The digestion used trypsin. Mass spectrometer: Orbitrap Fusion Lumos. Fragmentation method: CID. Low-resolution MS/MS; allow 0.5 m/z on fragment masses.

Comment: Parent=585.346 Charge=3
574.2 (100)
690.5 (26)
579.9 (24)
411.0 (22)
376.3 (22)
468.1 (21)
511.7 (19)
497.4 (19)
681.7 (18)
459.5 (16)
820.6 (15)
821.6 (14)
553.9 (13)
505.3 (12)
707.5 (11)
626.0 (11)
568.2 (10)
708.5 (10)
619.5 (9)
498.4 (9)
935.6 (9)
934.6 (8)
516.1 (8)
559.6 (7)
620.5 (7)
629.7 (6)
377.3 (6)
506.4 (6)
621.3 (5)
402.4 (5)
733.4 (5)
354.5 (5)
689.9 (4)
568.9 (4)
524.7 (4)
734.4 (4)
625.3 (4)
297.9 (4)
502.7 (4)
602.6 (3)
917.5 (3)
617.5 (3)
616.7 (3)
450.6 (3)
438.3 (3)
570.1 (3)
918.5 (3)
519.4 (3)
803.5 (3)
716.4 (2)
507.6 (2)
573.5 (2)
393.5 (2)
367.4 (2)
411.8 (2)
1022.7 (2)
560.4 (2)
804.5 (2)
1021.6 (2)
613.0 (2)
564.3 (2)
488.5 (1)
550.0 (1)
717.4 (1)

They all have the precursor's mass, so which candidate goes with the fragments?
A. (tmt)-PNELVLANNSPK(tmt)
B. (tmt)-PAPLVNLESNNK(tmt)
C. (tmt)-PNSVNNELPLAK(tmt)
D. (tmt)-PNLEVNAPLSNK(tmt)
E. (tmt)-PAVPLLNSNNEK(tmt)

(tmt)-PAVPLLNSNNEK(tmt), option E.

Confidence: firm, 99%
Labelled peaks: 376.3 -> y1, 377.3 -> y1 iso1, 411.0 -> b6²⁺ or y5²⁺, 468.1 -> b7²⁺ or y6²⁺, 497.4 -> b3, 505.3 -> y2, 511.7 -> b8²⁺, 619.5 -> y3, 707.5 -> b5, 716.4 -> y4-NH3, 717.4 -> y4-NH3 iso1, 733.4 -> y4, 803.5 -> y5-NH3, 820.6 -> b6, 934.6 -> y6